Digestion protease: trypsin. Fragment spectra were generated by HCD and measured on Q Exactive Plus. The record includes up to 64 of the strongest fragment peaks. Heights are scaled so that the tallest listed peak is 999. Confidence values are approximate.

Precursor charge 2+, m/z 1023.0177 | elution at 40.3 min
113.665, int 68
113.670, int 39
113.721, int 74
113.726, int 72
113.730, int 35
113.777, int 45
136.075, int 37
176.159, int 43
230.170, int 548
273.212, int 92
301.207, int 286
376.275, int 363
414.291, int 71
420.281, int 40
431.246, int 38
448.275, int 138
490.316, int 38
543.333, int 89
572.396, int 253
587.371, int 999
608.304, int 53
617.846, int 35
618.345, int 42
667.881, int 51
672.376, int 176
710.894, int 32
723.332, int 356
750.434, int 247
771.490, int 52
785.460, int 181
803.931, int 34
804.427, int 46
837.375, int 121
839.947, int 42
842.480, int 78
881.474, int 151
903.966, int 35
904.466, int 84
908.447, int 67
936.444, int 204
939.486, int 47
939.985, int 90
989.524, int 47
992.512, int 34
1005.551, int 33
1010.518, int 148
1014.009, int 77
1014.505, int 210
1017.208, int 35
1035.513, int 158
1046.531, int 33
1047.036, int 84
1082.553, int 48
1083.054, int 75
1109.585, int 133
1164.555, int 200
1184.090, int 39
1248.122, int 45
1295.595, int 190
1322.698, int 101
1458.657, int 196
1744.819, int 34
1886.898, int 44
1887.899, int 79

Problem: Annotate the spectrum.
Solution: 136.075 = Y immonium; 230.170 = cleaved tag; 273.212 = a1; 301.207 = b1; 376.275 = y1; 420.281 = a2; 448.275 = b2; 490.316 = y2; 587.371 = y3; 608.304 = b3; 723.332 = b4; 750.434 = y4; 837.375 = b5; 881.474 = y5; 908.447 = a6; 936.444 = b6; 992.512 = y6-18; 1010.518 = y6; 1014.009 = precursor-18^2+; 1014.505 = precursor-17^2+; 1035.513 = b7; 1109.585 = y7; 1164.555 = b8; 1295.595 = b9; 1322.698 = y9; 1458.657 = b10; 1744.819 = y12

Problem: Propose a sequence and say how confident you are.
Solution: (tmt)-AFC(cam)DNVVEMYPNK(tmt) 0.99

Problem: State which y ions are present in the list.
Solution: y1, y2, y3, y4, y5, y6, y7, y9 and y12.

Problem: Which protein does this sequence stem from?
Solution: (Fe-S)-binding protein (DQK91_09065, A0A6P1ZGE9), residues 356 to 368.

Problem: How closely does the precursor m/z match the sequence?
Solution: The theoretical value, m/z 1023.0155, yields a relative error of +2.2 ppm.